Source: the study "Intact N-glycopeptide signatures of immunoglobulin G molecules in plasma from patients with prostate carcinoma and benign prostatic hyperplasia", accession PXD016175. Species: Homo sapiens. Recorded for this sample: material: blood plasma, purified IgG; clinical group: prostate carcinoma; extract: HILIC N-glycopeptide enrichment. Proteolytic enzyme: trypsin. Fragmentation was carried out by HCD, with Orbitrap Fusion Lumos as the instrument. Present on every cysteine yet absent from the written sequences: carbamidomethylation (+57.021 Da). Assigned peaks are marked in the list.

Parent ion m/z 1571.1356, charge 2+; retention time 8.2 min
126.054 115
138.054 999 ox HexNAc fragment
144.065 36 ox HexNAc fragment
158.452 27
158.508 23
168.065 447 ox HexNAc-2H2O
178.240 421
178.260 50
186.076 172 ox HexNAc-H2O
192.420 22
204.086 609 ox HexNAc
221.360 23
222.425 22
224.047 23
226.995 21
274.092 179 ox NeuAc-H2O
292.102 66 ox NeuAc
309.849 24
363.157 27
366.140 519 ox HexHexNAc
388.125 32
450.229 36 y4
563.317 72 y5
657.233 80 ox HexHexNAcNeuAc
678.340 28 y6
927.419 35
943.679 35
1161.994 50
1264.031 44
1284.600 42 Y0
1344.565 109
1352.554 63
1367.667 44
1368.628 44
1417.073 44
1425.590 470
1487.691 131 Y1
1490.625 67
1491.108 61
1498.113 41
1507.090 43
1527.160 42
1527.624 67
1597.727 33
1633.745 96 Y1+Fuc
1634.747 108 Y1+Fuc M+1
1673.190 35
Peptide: YKN(+1856.66)NSDISSTR
Chance of being right: 0.90
Lower-ranked matches: nothing close
Error: -3.0 ppm; Share of listed intensity explained: 63%; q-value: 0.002; From protein: Immunoglobulin heavy constant mu (IGHM, P01871); Residues: 44-54; Neutral mass: 3140.257 Da